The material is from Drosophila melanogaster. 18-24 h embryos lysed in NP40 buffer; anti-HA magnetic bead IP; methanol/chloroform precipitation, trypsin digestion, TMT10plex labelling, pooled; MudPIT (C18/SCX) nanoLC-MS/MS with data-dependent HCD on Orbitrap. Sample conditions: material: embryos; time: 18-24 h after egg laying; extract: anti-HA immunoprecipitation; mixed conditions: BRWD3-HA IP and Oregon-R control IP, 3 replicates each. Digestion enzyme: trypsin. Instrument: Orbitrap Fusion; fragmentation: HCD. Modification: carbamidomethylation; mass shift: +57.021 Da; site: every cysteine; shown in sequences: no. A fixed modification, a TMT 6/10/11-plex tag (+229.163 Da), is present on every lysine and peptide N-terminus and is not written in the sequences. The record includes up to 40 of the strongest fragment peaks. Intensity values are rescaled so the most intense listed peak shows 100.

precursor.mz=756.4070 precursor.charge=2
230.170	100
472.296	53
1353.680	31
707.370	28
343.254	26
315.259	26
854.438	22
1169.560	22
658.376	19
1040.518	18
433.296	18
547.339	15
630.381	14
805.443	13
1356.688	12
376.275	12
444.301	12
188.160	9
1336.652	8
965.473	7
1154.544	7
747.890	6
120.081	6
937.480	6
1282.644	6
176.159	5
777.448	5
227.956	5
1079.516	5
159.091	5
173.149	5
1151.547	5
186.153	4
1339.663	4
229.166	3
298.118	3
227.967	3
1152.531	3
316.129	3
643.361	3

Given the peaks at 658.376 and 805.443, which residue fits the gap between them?
The residue mass of phenylalanine (F) is 147.068, which matches the gap of 147.067.

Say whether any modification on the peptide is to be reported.
Nope.

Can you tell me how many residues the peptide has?
8 residues long.

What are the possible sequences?
IEWFCNGK (confident, 99%)

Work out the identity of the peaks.
mz,ion
230.170,cleaved tag
472.296,b2
707.370,y4
343.254,b1
315.259,a1
854.438,y5
1169.560,y7
658.376,b3
1040.518,y6
433.296,y2
547.339,y3
630.381,a3
805.443,b4
376.275,y1
444.301,a2
965.473,b5
747.890,prec-NH3^2+
120.081,imm. F
937.480,a5
777.448,a4
1079.516,b6
159.091,imm. W
1151.547,y7-H2O
298.118,int EW-H2O
1152.531,y7-NH3
316.129,int EW